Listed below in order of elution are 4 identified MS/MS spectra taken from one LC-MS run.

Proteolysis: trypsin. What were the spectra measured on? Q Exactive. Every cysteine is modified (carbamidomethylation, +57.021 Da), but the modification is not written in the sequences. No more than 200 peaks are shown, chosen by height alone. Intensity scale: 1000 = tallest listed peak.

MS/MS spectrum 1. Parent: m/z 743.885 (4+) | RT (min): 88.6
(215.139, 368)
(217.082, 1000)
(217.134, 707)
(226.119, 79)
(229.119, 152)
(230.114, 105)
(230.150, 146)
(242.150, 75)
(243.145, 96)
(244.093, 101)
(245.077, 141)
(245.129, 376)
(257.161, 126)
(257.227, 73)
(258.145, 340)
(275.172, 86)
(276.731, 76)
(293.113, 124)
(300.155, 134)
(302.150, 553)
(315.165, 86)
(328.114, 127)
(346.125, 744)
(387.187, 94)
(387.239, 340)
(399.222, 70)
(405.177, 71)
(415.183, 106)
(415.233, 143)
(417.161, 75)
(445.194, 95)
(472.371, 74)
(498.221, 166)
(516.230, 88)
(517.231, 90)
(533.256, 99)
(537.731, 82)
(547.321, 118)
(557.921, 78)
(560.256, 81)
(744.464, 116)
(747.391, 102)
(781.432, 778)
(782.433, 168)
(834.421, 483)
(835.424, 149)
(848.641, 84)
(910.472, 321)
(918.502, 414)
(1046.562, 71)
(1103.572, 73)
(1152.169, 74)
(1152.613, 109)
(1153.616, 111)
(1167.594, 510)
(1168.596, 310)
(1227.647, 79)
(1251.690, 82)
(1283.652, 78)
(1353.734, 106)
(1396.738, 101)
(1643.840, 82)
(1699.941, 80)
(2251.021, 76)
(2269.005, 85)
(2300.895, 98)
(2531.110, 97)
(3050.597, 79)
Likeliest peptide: TDEVAIPFGITVDFDTVNKEPHSATLR
Confidence: good
Close rivals: none
Formula: C132H206N34O44 | Matched intensity: 39% | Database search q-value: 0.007
Identified fragments: [(217.082, "b2"), (300.155, "EVA internal"), (302.150, "PFG internal"), (315.165, "TVN internal"), (328.114, "b3-H2O"), (346.125, "b3"), (415.183, "DEVA internal"), (415.233, "IPFG internal"), (445.194, "b4"), (498.221, "b5-H2O"), (516.230, "b5"), (547.321, "y5"), (781.432, "y7"), (782.433, "y7 iso1"), (910.472, "y8"), (1152.613, "y10"), (1153.616, "y10 iso1"), (1251.690, "y11")]

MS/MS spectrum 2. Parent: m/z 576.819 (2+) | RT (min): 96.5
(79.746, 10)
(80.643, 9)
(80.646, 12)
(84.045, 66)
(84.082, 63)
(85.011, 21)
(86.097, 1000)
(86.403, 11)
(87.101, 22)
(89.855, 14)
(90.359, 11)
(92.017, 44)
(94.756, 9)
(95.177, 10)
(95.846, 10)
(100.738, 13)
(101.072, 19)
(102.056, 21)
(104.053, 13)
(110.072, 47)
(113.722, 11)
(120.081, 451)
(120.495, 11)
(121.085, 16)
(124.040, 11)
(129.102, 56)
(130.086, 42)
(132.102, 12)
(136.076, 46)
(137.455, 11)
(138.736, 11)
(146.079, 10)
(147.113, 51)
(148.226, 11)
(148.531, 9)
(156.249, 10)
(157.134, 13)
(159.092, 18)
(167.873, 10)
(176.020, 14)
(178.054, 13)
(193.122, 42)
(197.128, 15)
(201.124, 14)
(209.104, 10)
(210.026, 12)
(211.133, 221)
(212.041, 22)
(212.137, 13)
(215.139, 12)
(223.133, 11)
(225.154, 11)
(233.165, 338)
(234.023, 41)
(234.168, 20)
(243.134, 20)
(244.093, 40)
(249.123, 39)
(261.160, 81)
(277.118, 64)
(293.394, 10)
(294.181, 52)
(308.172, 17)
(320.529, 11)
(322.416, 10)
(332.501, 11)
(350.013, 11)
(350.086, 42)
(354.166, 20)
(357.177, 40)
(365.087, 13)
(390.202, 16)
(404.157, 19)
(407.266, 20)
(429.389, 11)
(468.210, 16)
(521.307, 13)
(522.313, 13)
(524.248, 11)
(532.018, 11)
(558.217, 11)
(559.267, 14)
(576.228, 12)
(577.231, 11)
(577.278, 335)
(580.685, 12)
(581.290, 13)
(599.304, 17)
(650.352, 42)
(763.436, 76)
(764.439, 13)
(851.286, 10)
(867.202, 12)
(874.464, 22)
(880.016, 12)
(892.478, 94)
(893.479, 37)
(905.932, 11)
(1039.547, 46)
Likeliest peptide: IFEIENLFK
Confidence: firm
Close rivals: none
Formula: C56H85N11O15 | Matched intensity: 65% | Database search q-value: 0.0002
Identified fragments: [(84.045, "imm. E-H2O"), (84.082, "imm. K-NH3"), (86.097, "imm. L/I"), (87.101, "imm. L/I iso1"), (102.056, "imm. E"), (120.081, "imm. F"), (121.085, "imm. F iso1"), (129.102, "y1-H2O"), (130.086, "y1-NH3"), (147.113, "y1"), (215.139, "EI-CO internal"), (233.165, "a2"), (234.168, "a2 iso1"), (243.134, "EI internal"), (244.093, "EN internal"), (249.123, "FE-CO internal"), (261.160, "b2"), (277.118, "FE internal"), (294.181, "y2"), (357.177, "IEN internal"), (390.202, "b3"), (407.266, "y3"), (521.307, "y4"), (650.352, "y5"), (763.436, "y6"), (764.439, "y6 iso1"), (874.464, "y7-H2O"), (892.478, "y7"), (893.479, "y7 iso1"), (1039.547, "y8")]

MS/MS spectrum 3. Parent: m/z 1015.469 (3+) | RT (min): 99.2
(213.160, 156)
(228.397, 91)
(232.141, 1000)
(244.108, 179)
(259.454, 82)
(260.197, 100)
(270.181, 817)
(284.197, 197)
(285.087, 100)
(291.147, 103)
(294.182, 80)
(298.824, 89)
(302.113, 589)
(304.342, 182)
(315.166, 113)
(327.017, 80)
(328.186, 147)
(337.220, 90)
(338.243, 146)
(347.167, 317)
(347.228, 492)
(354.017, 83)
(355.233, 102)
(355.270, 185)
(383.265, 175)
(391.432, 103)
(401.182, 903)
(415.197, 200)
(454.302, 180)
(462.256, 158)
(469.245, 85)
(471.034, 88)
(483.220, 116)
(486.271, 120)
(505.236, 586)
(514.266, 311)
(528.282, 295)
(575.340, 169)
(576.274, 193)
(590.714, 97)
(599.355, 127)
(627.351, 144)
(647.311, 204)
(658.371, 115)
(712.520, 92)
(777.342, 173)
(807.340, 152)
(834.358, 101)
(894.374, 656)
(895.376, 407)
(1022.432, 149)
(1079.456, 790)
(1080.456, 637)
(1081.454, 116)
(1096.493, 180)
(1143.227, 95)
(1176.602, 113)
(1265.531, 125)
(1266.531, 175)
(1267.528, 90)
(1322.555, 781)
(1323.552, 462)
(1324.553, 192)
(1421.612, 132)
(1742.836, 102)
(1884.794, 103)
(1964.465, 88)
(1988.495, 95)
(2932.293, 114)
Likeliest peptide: WDVLLPTGSGTFEGYVGWGQSCAASADGR
Confidence: firm
Close rivals: none
Formula: C134H194N36O44S | Matched intensity: 61% | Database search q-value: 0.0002
Identified fragments: [(213.160, "VL internal"), (232.141, "y2"), (244.108, "GW internal"), (302.113, "b2"), (328.186, "DVL internal"), (347.167, "y3"), (401.182, "b3"), (486.271, "a4"), (505.236, "y5"), (514.266, "b4"), (576.274, "y6"), (599.355, "a5"), (627.351, "b5"), (647.311, "y7"), (807.340, "y8"), (894.374, "y9"), (895.376, "y9 iso1"), (1022.432, "y10"), (1079.456, "y11"), (1080.456, "y11 iso1"), (1081.454, "y11 iso2"), (1265.531, "y12"), (1266.531, "y12 iso1"), (1267.528, "y12 iso2"), (1322.555, "y13"), (1323.552, "y13 iso1"), (1324.553, "y13 iso2"), (1421.612, "y14")]

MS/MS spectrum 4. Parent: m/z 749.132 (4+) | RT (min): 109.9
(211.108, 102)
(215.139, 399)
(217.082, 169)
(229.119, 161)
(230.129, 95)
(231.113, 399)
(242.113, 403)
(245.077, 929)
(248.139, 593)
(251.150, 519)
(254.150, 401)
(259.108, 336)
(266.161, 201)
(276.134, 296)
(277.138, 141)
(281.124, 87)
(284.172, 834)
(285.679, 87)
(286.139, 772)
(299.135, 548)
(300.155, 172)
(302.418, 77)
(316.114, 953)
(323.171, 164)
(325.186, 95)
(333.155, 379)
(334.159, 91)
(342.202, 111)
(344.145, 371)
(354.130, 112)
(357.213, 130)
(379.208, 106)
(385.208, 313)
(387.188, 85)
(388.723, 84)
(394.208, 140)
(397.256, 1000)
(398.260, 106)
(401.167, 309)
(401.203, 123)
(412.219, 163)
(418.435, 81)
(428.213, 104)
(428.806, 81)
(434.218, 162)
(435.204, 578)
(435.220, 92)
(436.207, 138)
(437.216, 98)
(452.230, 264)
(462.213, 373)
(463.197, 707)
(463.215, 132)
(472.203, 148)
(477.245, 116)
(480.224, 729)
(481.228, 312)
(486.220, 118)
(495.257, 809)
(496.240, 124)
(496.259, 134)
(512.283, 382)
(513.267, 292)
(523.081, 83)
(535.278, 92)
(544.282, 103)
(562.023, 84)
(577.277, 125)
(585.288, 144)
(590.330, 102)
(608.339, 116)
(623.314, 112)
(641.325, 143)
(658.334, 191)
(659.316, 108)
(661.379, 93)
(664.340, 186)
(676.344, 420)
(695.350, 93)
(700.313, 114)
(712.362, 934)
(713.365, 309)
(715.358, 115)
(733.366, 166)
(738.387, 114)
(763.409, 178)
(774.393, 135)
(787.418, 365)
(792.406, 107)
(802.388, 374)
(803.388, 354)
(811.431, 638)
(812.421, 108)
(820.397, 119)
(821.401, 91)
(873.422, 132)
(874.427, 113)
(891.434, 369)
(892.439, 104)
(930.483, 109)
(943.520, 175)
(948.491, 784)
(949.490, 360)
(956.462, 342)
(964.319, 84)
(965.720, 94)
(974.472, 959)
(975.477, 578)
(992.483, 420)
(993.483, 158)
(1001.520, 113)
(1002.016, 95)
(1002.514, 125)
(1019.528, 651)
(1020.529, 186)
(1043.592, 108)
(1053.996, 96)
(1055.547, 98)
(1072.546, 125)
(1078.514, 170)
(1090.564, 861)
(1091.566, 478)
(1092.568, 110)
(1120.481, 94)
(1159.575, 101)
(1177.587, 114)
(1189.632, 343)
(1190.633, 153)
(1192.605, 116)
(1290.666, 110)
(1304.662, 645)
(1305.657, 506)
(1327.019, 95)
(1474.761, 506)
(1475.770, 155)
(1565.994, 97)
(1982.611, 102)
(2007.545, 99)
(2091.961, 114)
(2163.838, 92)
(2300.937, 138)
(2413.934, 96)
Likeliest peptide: QFGFPVGSATLADEVGIDVAAHVAEDLHK
Confidence: firm
Close rivals: none
Formula: C134H205N35O43 | Matched intensity: 77% | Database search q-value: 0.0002
Identified fragments: [(211.108, "EV-H2O internal"), (215.139, "TL internal"), (217.082, "DE-CO internal"), (229.119, "EV internal"), (245.077, "DE internal"), (248.139, "a2"), (251.150, "LH internal"), (254.150, "PVG internal"), (259.108, "b2-NH3"), (266.161, "y2-H2O"), (276.134, "b2"), (284.172, "y2"), (286.139, "EVG internal"), (300.155, "LAD internal"), (316.114, "ADE internal"), (333.155, "b3"), (334.159, "b3 iso1"), (344.145, "DEV internal"), (357.213, "ATLA internal"), (379.208, "VAAH internal"), (385.208, "VGID internal"), (397.256, "y3"), (398.260, "y3 iso1"), (401.167, "DEVG internal"), (401.203, "TLAD internal"), (412.219, "PVGSA internal"), (437.216, "HVAE internal"), (452.230, "a4"), (462.213, "b4-H2O"), (463.197, "b4-NH3"), (463.215, "b4-H2O iso1"), (480.224, "b4"), (481.228, "b4 iso1"), (495.257, "y4-NH3"), (496.259, "y4-NH3 iso1"), (512.283, "y4"), (513.267, "PVGSAT internal"), (577.277, "b5"), (623.314, "y5-H2O"), (641.325, "y5"), (658.334, "b6-H2O"), (659.316, "b6-NH3"), (676.344, "b6"), (712.362, "y6"), (713.365, "y6 iso1"), (715.358, "b7-H2O"), (733.366, "b7"), (787.418, "y15^2+"), (792.406, "a8"), (802.388, "b8-H2O"), (803.388, "b8-H2O iso1"), (811.431, "y7"), (820.397, "b8"), (821.401, "b8 iso1"), (873.422, "b9-H2O"), (874.427, "b9-H2O iso1"), (891.434, "b9"), (892.439, "b9 iso1"), (930.483, "y8-H2O"), (948.491, "y8"), (949.490, "y8 iso1"), (974.472, "b10-H2O"), (975.477, "b10-H2O iso1"), (992.483, "b10"), (993.483, "b10 iso1"), (1001.520, "y19^2+"), (1002.016, "y19^2+ iso1"), (1002.514, "y19^2+ iso2"), (1019.528, "y9"), (1020.529, "y9 iso1"), (1072.546, "y10-H2O"), (1090.564, "y10"), (1091.566, "y10 iso1"), (1092.568, "y10 iso2"), (1159.575, "y23^2+"), (1189.632, "y11"), (1190.633, "y11 iso1"), (1304.662, "y12"), (1305.657, "y12 iso1"), (1474.761, "y14"), (1475.770, "y14 iso1")]